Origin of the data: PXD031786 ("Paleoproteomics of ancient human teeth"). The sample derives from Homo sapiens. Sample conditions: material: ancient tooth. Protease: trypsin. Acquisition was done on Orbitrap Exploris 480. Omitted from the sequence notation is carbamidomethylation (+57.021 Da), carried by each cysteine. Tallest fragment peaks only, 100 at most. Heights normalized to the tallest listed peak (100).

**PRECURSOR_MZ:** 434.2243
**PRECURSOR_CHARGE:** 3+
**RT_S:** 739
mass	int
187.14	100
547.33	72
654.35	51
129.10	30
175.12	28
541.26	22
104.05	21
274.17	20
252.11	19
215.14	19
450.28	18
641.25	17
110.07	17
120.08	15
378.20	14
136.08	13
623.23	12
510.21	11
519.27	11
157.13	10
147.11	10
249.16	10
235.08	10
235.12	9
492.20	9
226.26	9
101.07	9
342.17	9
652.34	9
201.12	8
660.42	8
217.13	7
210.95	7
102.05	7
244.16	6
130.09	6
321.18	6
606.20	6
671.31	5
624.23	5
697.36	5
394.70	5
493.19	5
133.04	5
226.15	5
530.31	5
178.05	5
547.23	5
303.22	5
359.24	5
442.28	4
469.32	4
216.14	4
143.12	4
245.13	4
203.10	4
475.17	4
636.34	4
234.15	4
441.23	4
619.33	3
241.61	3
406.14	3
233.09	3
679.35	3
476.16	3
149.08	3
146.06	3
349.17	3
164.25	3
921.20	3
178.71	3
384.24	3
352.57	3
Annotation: 175.12 y1; 303.22 y2; 450.28 y3; 547.33 y4; 274.17 y4(2+); 660.42 y5; 252.11 b2; 510.21 b5; 641.25 b6; 217.13 y3-NH3(2+); 530.31 y4-NH3; 235.08 b2-NH3; 406.14 b4-NH3; 492.20 b5-H2O; 623.23 b6-H2O; 624.23 b6-NH3; 104.05 imm(M); 110.07 imm(H); 120.08 imm(F)
Assignment: NHNGSMLPFKR
Assignment confidence: almost certain, 99%
Next best: none
Modifications: none
Formula: C56H89N19O15S
Monoisotopic mass: 1299.6506 Da
Matched intensity: 38%
Bond coverage: 7 of 10
Protein match: 1-acyl-sn-glycerol-3-phosphate acyltransferase alpha (AGPAT1, Q99943)
Position in protein: 182-192
Protein's organism: Homo sapiens